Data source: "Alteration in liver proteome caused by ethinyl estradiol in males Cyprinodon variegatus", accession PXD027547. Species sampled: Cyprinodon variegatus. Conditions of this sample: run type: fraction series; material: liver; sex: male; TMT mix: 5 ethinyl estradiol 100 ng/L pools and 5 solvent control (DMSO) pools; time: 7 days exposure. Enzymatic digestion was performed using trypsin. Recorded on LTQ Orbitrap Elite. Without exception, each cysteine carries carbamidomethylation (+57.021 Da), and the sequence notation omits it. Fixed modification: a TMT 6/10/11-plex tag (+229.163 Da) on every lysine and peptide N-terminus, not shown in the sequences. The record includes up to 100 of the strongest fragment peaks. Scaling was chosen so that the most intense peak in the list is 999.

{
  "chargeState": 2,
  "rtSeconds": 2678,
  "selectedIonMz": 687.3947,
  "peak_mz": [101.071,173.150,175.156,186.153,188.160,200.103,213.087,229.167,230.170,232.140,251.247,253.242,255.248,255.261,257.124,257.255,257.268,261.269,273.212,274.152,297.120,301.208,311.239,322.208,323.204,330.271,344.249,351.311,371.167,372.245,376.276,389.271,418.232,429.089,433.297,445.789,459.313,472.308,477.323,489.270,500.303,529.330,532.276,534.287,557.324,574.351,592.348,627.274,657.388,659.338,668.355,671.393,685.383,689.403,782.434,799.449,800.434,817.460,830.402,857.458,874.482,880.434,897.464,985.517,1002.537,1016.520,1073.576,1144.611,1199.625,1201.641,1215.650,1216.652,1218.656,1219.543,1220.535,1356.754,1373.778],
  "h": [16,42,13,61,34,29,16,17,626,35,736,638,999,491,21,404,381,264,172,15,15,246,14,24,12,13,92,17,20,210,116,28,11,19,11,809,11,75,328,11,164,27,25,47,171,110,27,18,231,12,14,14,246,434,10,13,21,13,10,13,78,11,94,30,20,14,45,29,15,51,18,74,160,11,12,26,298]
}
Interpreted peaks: 376.276 y1 | 477.323 y2 | 592.348 y3 | 689.403 y4 | 817.460 y5 | 874.482 y6 | 1002.537 y7 | 1073.576 y8 | 301.208 b1 | 372.245 b2 | 500.303 b3 | 557.324 b4 | 685.383 b5 | 782.434 b6 | 897.464 b7 | 459.313 y2-H2O | 671.393 y4-H2O | 799.449 y5-H2O | 800.434 y5-NH3 | 857.458 y6-NH3 | 985.517 y7-NH3 | 668.355 b5-NH3 | 880.434 b7-NH3 | 273.212 a1 | 344.249 a2 | 472.308 a3 | 529.330 a4 | 657.388 a5 | 1373.778 precursor | 257.124 AQG internal | 101.071 imm. Q | 230.170 cleaved tag
Peptide: AAQGQPDTK
Match confidence: 99%
Modifications: only the fixed ones | Elemental formula: C53[13C]8H102N14[15N]2O19 | Monoisotopic mass: 1372.7716 Da | Precursor mass error: +2.3 ppm | Bonds covered: 8 of 8 | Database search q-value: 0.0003